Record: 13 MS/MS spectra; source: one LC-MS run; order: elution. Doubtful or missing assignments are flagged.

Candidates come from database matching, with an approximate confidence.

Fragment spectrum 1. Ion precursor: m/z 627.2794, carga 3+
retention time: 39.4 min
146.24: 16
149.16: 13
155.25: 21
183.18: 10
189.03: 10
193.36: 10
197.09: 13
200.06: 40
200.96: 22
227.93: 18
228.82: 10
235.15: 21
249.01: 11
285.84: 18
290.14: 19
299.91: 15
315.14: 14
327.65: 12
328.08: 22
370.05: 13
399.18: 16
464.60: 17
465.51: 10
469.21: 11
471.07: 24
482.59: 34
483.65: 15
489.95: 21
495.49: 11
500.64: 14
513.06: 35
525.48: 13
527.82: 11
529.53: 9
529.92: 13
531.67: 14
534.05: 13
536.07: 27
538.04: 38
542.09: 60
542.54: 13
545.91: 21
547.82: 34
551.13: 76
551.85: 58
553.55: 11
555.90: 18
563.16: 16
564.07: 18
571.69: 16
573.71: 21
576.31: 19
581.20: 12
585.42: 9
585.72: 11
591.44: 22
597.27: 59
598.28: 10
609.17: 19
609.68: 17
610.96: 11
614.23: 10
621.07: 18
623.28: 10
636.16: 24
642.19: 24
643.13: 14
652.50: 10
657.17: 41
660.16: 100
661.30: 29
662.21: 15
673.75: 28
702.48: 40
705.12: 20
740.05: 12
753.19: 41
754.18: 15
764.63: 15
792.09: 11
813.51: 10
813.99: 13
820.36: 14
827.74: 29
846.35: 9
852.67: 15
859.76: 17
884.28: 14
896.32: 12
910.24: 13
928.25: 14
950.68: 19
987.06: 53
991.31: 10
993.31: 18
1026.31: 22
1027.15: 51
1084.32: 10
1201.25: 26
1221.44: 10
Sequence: LDGGKSGM[+15.9949]FSSHPGSEDR
Assignment confidence: probable
Other possibilities: -
PTMs: oxidation on M8; Mass error: -0.1 ppm; Intensity explained: 15%
Fragment assignments: y6+ (660.16), b11++ (542.09), b7-H2O+ (597.27), y6+ M+1 (661.30), y2+ (290.14), y5+ (563.16), y8+ or y17++ (884.28), b12++ (610.96), b7-H2O+ M+1 (598.28)

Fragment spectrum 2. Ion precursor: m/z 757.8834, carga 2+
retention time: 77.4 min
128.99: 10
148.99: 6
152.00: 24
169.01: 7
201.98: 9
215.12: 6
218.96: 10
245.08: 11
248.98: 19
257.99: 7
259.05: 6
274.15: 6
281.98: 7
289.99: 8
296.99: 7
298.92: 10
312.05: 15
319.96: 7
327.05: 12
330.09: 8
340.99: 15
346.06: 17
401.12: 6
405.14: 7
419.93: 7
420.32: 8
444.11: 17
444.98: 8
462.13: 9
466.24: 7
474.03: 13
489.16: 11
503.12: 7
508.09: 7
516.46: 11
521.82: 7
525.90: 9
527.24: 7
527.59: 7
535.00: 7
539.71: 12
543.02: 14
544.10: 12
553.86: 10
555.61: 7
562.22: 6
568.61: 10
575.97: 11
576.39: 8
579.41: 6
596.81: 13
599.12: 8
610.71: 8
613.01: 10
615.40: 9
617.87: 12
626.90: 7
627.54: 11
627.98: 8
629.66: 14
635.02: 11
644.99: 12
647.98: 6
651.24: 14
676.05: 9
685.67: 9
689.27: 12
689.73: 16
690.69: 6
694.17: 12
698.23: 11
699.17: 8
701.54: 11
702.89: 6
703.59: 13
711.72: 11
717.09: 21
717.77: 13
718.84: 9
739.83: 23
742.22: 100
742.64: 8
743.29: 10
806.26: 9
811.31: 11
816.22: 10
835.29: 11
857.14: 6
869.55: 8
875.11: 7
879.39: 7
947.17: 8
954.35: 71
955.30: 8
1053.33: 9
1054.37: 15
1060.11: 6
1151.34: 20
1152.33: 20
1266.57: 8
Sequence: TAAAFVPDPTGAPGSR
Assignment confidence: likely
Other possibilities: -
Fragment assignments: y8+ (742.22), y10+ (954.35), b5-H2O+ (444.11), b6-H2O+ (543.02), y7+ (644.99), y2-NH3+ (245.08), b5+ (462.13), y11+ (1053.33), y10+ M+1 (955.30), b4-H2O+ (296.99), y9+ (857.14)

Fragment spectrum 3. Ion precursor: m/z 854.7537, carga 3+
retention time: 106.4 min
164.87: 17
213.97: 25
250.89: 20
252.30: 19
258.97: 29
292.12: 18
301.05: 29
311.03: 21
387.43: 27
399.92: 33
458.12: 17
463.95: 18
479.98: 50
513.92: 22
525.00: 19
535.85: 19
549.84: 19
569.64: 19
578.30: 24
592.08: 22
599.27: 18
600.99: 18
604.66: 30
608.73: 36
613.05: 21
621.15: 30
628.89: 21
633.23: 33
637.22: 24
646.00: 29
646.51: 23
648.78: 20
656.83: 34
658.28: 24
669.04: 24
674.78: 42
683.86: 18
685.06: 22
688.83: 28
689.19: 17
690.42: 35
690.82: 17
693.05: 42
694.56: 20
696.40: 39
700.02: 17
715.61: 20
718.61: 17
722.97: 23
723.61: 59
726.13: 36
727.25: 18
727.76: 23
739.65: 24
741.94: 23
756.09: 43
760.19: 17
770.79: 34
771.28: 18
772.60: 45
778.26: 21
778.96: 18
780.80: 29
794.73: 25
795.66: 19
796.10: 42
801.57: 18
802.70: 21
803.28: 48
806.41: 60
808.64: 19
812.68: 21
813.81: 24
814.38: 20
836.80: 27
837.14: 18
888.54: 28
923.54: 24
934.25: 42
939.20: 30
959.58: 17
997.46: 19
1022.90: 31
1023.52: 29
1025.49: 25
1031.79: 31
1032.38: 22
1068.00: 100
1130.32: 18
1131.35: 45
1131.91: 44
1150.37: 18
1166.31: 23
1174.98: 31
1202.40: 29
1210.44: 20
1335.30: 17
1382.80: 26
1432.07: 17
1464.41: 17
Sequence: AAASGAAADLSAAADKAKAEAGSAMADAK
Assignment confidence: probable
Other possibilities: -
PTMs: none; Mass error: +0.0 ppm; Intensity explained: 17%
Fragment assignments: y23++ (1068.00), y17++ (803.28), y25++ (1131.35), y14++ (674.78), y7+ (693.05), y26++ (1174.98), y22++ (1031.79), y20++ (939.20), b4+ (301.05), b3+ (213.97), y27++ (1210.44), b18++ or a10+ (771.28)

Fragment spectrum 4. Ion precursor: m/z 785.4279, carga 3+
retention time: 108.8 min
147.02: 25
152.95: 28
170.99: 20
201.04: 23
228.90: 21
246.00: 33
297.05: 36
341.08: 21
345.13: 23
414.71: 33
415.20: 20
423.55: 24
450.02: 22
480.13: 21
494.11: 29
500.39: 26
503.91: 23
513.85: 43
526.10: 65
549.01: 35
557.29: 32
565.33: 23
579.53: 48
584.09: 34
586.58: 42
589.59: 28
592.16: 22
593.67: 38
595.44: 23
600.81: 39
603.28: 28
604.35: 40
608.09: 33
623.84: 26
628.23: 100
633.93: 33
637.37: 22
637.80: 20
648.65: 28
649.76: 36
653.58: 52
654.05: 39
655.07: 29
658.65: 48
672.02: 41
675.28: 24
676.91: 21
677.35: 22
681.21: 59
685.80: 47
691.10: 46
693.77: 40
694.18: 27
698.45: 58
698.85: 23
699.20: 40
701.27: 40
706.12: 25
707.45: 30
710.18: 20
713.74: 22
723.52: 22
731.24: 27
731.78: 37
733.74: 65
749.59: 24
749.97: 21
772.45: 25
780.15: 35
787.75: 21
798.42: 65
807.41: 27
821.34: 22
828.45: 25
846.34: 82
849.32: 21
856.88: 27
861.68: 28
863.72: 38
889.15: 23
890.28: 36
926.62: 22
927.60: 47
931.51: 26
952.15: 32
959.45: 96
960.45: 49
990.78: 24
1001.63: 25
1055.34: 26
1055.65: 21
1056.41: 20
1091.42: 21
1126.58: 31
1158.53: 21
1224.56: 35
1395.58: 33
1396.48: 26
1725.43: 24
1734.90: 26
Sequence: RVEAFKDIPTAAEQGLPGVEVK
Assignment confidence: confident
Other possibilities: -
PTMs: none; Mass error: -1.0 ppm; Intensity explained: 30%
Fragment assignments: y6+ (628.23), b8+ (959.45), b7+ (846.34), y8+ (798.42), y14++ (698.45), b8+ M+1 (960.45), b10++ (579.53), b16++ (863.72), y13++ (649.76), y18+++ (633.93), y14+ (1395.58), y2+ (246.00), y11+ (1126.58), b5+ (603.28), b15++ (807.41), b6+ (731.24), y17-NH3+ (1734.90), y14+ M+1 (1396.48), y10+ or b20++ (1055.34), b7-H2O+ (828.45), y1+ (147.02), b19++ (990.78), y9+ (926.62), b8++ (480.13)

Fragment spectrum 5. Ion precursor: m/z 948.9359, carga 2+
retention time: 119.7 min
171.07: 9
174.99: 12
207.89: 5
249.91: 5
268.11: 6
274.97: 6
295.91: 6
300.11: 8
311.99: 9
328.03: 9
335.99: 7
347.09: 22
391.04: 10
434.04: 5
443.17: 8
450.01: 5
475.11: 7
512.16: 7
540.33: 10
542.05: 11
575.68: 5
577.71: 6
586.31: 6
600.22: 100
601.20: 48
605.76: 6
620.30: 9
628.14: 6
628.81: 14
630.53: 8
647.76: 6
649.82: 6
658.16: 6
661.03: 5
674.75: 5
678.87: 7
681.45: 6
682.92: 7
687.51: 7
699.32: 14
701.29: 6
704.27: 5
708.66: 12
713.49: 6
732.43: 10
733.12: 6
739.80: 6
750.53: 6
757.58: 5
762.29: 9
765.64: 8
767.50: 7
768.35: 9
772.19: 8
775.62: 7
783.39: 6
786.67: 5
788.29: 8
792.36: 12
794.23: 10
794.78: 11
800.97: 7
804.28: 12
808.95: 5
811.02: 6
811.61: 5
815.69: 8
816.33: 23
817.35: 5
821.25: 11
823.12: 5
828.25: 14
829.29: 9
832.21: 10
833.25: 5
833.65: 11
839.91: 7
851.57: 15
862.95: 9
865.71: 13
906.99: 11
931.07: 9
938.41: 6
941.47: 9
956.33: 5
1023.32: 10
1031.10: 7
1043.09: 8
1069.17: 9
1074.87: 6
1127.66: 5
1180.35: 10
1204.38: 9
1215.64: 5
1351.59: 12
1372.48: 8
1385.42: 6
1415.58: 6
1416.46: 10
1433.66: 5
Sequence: [-17.0265]-QAIADPDDM[+15.9949]IEVPGVGDR
Assignment confidence: confident
Other possibilities: -
PTMs: cyclisation to pyroglutamate on the N-terminus and oxidation on M9; Mass error: +0.1 ppm; Intensity explained: 28%
Fragment assignments: y6+ (600.22), y6+ M+1 (601.20), y3+ (347.09), y8+ (828.25), y7+ (699.32), b8-NH3+ or y15-H2O++ (792.36), y1+ (174.99), b11-H2O+ (1180.35), y8+ M+1 (829.29), y9+ (941.47), a3+ (268.11), y13+ (1415.58), b9+ (956.33)

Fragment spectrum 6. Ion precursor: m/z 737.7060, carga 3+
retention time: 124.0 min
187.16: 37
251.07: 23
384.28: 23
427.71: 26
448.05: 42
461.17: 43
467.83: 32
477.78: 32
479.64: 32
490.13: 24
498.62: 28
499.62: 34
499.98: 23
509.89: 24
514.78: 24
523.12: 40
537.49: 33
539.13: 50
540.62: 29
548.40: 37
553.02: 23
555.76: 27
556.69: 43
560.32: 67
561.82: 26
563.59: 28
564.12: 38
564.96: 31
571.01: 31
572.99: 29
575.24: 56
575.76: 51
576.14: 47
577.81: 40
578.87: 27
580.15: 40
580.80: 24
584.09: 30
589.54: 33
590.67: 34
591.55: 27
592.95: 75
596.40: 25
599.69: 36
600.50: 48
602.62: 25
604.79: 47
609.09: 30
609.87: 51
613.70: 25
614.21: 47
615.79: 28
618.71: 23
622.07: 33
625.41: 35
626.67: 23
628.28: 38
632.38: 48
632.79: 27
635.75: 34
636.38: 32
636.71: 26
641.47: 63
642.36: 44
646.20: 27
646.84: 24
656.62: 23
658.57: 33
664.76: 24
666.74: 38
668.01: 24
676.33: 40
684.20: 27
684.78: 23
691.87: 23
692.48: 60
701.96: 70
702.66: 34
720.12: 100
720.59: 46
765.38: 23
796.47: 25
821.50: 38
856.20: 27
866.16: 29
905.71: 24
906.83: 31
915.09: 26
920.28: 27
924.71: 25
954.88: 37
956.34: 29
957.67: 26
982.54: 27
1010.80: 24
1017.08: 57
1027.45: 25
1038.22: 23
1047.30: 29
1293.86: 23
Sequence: none found

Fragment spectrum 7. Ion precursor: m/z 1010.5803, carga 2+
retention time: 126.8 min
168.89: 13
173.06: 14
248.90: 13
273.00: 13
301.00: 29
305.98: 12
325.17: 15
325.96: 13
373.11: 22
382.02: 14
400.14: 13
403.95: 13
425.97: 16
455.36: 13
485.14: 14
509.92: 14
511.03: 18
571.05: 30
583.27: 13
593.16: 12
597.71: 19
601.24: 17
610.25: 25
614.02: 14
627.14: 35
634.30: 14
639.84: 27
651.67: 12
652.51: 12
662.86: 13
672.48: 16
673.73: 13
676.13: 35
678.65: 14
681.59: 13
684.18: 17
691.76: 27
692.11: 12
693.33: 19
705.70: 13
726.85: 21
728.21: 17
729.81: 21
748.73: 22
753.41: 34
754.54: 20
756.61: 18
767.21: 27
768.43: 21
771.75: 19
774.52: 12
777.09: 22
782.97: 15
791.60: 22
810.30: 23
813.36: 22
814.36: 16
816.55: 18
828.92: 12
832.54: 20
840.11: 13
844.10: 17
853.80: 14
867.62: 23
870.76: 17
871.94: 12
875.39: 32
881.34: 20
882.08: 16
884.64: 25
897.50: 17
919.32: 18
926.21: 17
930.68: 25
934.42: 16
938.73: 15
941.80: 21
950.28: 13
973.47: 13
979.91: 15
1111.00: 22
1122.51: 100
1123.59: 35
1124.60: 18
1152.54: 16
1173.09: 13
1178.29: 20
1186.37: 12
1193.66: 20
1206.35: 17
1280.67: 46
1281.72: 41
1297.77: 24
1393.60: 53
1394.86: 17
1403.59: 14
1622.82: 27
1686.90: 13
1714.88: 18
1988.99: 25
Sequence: QVNGEVLSAPLVGNGLVVVR
Assignment confidence: probable
Other possibilities: -
PTMs: none; Mass error: -0.8 ppm; Intensity explained: 23%
Fragment assignments: y11+ (1122.51), y14+ (1393.60), y13+ (1280.67), y13+ M+1 (1281.72), b6+ (627.14), y11+ M+1 (1123.59), b8-NH3+ (810.30), y8+ (813.36), y3+ (373.11), y12+ (1193.66), b9-NH3+ (881.34), b5-NH3+ (511.03), b4-NH3+ (382.02), y17++ (840.11)

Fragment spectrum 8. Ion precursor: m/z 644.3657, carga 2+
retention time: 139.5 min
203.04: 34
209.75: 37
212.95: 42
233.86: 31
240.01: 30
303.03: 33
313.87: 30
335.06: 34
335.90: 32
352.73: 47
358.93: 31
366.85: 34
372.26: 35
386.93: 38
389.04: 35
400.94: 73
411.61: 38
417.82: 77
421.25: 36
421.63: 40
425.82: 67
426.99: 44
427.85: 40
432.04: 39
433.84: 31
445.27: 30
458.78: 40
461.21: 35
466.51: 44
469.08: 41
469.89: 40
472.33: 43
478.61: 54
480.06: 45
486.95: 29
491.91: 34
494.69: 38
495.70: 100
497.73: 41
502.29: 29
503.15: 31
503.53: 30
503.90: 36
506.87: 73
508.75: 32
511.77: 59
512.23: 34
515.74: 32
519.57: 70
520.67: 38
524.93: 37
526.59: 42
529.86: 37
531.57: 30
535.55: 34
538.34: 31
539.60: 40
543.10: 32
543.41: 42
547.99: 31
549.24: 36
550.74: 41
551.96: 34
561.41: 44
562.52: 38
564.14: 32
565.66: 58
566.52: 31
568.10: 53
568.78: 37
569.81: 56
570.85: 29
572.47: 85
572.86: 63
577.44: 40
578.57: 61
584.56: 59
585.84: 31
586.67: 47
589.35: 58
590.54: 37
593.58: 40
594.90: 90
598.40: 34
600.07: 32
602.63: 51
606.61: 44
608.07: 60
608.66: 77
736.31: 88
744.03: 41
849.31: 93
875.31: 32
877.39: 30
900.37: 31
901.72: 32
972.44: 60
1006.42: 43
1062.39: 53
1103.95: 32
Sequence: no peptide assigned

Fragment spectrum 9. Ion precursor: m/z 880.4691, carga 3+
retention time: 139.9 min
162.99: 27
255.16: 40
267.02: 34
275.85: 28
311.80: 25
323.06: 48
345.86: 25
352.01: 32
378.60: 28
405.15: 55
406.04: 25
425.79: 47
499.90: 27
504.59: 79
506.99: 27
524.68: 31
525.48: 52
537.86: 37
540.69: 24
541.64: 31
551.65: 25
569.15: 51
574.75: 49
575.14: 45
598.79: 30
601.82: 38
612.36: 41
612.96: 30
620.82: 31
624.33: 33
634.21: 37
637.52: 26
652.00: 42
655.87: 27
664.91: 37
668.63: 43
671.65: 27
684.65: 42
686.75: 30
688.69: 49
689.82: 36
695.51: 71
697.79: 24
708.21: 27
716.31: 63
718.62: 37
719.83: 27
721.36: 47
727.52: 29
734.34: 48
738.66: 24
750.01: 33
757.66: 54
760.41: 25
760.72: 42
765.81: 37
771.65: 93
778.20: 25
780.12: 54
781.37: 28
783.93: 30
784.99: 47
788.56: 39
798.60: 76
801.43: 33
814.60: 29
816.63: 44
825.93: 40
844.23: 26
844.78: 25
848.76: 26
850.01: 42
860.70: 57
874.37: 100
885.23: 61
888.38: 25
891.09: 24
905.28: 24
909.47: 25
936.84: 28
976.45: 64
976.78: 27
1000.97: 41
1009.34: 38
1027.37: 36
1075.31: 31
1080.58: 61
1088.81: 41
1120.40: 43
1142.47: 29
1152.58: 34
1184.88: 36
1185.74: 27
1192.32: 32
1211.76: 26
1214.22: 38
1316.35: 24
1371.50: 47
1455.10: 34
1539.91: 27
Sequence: no confident match

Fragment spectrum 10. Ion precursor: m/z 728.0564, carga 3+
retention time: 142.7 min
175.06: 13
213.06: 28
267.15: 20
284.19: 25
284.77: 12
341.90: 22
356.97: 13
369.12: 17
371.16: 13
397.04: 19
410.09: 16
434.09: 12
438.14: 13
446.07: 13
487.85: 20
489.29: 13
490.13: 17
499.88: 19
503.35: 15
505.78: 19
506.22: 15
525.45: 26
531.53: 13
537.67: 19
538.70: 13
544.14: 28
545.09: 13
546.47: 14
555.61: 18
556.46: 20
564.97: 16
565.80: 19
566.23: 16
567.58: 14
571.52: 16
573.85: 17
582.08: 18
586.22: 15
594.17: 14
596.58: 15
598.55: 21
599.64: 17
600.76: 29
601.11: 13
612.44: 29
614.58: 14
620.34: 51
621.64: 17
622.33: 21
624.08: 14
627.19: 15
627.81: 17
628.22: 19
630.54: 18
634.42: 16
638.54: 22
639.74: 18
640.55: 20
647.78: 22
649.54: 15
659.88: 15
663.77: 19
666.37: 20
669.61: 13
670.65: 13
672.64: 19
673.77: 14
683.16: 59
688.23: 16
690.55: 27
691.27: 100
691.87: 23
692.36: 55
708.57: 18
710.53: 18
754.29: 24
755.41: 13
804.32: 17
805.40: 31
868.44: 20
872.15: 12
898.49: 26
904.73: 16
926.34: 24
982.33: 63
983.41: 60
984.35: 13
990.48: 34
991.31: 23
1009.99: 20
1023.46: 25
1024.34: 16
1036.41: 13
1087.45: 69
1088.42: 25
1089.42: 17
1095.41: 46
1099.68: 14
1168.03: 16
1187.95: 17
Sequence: TPATQAIALDLPDAIANAM[+15.9949]LR
Assignment confidence: confident
Other possibilities: -
PTMs: oxidation on M19; Mass error: +0.5 ppm; Intensity explained: 29%
Fragment assignments: y6+ (691.27), y10+ (1087.45), b10+ (982.33), b7+ (683.16), y5+ (620.34), b11+ (1095.41), y9+ (990.48), y11++ (600.76), y10++ (544.14), y10+ M+1 (1088.42), b8+ (754.29), y9+ M+1 (991.31), y7+ (804.32), y4+ (506.22), b8+ M+1 (755.41), y1+ (175.06), b4+ (371.16)

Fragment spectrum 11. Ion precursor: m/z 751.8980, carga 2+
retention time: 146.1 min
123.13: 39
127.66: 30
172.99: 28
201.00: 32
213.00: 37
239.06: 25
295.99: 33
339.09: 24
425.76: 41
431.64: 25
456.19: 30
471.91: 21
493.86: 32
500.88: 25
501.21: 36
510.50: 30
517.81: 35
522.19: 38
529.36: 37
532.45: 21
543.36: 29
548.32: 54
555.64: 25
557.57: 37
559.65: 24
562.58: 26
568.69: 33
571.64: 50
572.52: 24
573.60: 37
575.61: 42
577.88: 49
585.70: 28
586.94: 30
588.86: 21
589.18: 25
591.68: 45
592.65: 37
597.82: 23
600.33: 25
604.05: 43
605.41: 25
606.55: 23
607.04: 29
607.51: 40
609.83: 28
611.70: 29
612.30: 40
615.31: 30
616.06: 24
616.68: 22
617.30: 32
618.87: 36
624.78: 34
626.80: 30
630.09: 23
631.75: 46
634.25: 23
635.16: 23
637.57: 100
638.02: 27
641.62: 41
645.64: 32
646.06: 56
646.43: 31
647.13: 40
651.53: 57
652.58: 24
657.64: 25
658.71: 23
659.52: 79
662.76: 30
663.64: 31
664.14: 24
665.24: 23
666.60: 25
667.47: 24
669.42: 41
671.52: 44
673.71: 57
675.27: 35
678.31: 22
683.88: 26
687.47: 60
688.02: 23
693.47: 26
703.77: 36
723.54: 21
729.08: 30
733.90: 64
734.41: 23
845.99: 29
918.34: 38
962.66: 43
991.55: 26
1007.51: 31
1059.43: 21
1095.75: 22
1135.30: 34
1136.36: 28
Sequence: unidentified

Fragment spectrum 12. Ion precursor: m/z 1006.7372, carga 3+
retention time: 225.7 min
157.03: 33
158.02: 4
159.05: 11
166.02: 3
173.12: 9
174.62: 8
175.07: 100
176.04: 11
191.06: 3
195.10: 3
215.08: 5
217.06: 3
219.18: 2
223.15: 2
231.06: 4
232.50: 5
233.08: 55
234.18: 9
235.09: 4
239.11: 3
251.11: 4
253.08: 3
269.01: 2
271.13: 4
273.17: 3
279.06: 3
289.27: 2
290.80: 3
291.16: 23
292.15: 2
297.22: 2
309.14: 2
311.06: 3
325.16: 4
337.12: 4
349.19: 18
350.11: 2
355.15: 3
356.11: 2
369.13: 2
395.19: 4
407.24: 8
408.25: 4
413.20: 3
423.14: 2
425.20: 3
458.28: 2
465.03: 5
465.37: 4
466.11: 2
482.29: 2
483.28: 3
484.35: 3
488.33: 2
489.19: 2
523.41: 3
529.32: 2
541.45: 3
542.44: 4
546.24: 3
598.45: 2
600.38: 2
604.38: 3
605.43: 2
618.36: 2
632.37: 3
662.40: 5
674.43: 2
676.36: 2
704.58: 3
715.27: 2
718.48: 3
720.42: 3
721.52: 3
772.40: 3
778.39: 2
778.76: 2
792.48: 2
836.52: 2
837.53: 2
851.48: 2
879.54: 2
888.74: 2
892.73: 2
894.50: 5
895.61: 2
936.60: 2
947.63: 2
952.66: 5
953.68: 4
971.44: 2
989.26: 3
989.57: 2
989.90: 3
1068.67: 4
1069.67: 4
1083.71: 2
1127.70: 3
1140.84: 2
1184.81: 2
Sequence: no reliable match

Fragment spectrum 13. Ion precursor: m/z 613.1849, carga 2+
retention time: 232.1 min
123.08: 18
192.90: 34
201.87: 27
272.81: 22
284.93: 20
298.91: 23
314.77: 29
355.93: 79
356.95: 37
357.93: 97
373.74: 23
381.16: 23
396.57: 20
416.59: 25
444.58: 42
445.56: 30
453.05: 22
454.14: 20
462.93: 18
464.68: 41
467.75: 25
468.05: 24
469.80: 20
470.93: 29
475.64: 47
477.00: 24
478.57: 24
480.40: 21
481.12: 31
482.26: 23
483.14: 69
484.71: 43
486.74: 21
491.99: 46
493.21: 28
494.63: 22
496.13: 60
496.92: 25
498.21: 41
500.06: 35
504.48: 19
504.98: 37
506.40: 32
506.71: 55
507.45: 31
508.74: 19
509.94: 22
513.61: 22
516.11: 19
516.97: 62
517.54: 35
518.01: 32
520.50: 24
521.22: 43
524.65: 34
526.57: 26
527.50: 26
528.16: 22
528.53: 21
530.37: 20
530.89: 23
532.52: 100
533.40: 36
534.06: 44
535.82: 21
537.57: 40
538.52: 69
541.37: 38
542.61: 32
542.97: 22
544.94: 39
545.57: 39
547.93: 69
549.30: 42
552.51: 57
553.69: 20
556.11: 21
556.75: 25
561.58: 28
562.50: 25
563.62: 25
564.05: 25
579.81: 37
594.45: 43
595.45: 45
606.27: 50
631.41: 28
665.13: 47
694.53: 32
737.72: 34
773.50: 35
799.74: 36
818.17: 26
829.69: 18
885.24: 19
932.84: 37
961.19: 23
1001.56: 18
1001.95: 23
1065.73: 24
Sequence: no peptide assigned

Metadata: The sample was obtained from Cupriavidus necator H16. Cell lysis and trypsin digestion by pressure cycling; nanoLC 240 min on Ultimate 3000 with Orbitrap Fusion Lumos, data-dependent OT-IT acquisition; label-free quantification in Proteome Discoverer. Digestion was done with trypsin. The data come from Orbitrap Fusion Lumos. MS2 resolution: low (0.5 m/z tolerance).